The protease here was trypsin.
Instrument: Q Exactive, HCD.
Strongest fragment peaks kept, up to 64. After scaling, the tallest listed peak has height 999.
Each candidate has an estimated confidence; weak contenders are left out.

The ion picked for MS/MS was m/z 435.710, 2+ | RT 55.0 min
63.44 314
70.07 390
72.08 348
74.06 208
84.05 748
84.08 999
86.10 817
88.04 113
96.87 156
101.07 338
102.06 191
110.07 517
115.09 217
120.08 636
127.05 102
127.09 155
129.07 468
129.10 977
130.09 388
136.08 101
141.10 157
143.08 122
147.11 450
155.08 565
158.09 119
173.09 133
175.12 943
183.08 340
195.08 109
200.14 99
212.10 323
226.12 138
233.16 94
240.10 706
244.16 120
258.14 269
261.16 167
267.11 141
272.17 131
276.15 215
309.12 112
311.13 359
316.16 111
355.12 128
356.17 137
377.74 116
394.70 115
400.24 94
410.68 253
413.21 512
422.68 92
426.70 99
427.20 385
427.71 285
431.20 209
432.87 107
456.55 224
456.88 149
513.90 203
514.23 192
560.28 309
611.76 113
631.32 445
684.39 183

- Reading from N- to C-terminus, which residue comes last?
  It is lysine (K).

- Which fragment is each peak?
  {"a1": 84.05, "imm K-NH3": 84.08, "imm Q": 101.07, "imm E": 102.06, "imm H": 110.07, "imm F": 120.08, "y1-H2O": 129.10, "y1-NH3": 130.09, "y1": 147.11, "a2": 212.10, "b2": 240.10, "y2-H2O": 258.14, "y2": 276.15, "b3": 311.13, "y5^2": 316.16, "int AFH": 356.17, "y3": 413.21, "prec-NH3^2": 427.20, "y4": 560.28, "y5": 631.32}

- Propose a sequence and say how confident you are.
  [-17.0265]-QQAFHEK [0.99]

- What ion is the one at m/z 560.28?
  The annotation at m/z 560.28 is y4, which stands for the last 4 residues (FHEK), charge 1+.

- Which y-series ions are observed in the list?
  y1, y2, y3, y4 and y5.

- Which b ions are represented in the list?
  b2 and b3.